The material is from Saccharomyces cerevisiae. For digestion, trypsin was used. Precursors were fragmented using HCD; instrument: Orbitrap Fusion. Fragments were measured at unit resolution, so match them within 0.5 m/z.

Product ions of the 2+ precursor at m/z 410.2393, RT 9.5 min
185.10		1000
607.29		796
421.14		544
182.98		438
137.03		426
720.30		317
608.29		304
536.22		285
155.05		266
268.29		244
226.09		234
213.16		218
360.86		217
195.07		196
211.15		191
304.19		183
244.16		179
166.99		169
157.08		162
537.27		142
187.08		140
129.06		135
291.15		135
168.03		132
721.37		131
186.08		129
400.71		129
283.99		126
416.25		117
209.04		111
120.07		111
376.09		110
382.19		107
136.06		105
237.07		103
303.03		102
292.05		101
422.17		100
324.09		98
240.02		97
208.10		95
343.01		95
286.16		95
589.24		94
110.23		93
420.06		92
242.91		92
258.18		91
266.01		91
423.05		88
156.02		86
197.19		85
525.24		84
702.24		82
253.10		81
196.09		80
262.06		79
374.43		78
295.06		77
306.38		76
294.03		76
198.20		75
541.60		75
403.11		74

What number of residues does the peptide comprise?
Number of residues: 7.

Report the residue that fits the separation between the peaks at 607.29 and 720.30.
Here the gap is 113.01, a match for leucine or isoleucine (L/I) with its residue mass of 113.08.

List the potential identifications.
VLADHVR(+10) (0.99)

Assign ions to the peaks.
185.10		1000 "y1 or a2"
607.29		796 "y5"
421.14		544 "y3"
182.98		438 "?"
137.03		426 "?"
720.30		317 "y6"
608.29		304 "y5 13C"
536.22		285 "y4 or b5"
155.05		266 "?"
268.29		244 "?"
226.09		234 "?"
213.16		218 "b2"
360.86		217 "y6^2"
195.07		196 "b2-H2O"
211.15		191 "?"
304.19		183 "y5^2"
244.16		179 "?"
166.99		169 "?"
157.08		162 "?"
537.27		142 "?"
187.08		140 "?"
129.06		135 "?"
291.15		135 "?"
168.03		132 "?"
721.37		131 "y6 13C"
186.08		129 "?"
400.71		129 "?"
283.99		126 "?"
416.25		117 "?"
209.04		111 "?"
120.07		111 "?"
376.09		110 "?"
382.19		107 "?"
136.06		105 "?"
237.07		103 "?"
303.03		102 "?"
292.05		101 "?"
422.17		100 "y3 13C"
324.09		98 "?"
240.02		97 "?"
208.10		95 "?"
343.01		95 "?"
286.16		95 "?"
589.24		94 "y5-H2O"
110.23		93 "?"
420.06		92 "?"
242.91		92 "?"
258.18		91 "?"
266.01		91 "?"
423.05		88 "?"
156.02		86 "?"
197.19		85 "?"
525.24		84 "?"
702.24		82 "?"
253.10		81 "?"
196.09		80 "?"
262.06		79 "?"
374.43		78 "?"
295.06		77 "y5-H2O^2"
306.38		76 "?"
294.03		76 "?"
198.20		75 "?"
541.60		75 "?"
403.11		74 "y3-H2O"

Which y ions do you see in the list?
y3, y5 and y6.

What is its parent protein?
Alanine--tRNA ligase, mitochondrial (ALA1, P40825), residues 326 to 332.